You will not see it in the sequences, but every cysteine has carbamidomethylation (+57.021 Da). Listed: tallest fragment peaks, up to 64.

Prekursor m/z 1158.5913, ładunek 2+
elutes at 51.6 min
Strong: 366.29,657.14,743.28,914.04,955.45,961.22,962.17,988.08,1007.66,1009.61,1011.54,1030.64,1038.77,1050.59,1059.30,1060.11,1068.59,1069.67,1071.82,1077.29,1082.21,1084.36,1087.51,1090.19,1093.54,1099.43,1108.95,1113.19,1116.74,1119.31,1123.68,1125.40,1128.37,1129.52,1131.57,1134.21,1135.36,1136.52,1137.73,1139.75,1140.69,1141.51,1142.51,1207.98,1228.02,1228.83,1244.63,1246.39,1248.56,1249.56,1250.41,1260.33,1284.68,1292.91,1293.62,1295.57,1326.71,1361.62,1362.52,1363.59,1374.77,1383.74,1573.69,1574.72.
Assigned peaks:
m/z 743.28: y(7)
m/z 955.45: y(9)
m/z 1068.59: y(10)
m/z 1248.56: b(11)
m/z 1361.62: b(12)
m/z 1573.69: b(14)
m/z 1071.82: y(20)-H2O^2
m/z 1069.67: y(10)+i
m/z 1249.56: b(11)+i
m/z 1362.52: b(12)+i
m/z 1574.72: b(14)+i
Peptide: RAIETYQEAADLPDAPTDLVK - possible
Observed mass: 2315.168 Da

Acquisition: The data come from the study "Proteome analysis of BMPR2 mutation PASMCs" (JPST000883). The sample comes from Mus musculus. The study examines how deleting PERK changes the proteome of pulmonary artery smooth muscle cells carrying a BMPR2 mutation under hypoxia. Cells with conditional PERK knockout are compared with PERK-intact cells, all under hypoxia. Sample conditions: material: pulmonary artery smooth muscle cells; genotype: BMPR2 mutant, PERK conditional knockout; treatment: hypoxia. Proteolysis was carried out with trypsin. For these measurements the instrument was Orbitrap Fusion ETD. Fragment m/z values are accurate only to about 0.5.